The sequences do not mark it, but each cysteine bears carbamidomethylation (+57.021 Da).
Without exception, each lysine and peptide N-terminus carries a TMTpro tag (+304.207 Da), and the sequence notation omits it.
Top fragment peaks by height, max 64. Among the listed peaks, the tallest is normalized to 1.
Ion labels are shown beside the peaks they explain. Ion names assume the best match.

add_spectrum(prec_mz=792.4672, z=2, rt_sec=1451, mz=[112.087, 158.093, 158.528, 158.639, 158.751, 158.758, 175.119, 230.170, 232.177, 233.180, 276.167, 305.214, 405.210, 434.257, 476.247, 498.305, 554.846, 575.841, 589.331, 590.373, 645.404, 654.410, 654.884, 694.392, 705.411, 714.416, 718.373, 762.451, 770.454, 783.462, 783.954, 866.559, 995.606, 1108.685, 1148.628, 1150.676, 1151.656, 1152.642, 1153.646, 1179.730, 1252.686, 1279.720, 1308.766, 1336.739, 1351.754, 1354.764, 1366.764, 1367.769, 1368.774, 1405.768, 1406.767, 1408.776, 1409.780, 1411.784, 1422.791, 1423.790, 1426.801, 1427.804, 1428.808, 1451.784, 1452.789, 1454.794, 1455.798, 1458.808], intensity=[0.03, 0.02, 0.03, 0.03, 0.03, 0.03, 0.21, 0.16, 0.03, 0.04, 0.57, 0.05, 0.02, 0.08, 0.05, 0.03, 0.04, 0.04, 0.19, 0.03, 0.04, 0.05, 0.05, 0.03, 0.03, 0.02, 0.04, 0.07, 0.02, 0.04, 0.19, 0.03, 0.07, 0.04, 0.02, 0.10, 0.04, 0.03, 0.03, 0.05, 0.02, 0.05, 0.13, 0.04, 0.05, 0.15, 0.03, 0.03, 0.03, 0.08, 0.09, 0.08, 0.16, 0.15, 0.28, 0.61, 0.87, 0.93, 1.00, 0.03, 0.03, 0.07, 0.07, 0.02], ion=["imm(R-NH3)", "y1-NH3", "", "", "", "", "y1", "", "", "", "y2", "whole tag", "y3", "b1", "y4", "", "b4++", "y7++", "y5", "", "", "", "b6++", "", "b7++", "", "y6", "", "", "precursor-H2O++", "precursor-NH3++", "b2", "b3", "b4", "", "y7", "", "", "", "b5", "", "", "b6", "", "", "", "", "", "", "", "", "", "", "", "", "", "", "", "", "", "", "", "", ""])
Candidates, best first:
1. EKEIAETR - firm, 99%
Modified residues: only the fixed ones
Elemental formula: C56[13C]14H120N14[15N]4O22
Backbone bonds with an ion: 7 of 7
From protein: Nucleoprotein TPR (TPR, P12270)
Position in protein: 1206-1213
Organism: Homo sapiens
Order not shown by the fragments: none

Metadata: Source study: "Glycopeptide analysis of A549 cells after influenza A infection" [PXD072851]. Sample conditions: organism: Homo sapiens; influenza A virus; strain: A549; material: cells; fraction: F13. Enzymatic digestion was performed using trypsin. Fragmentation was carried out by HCD.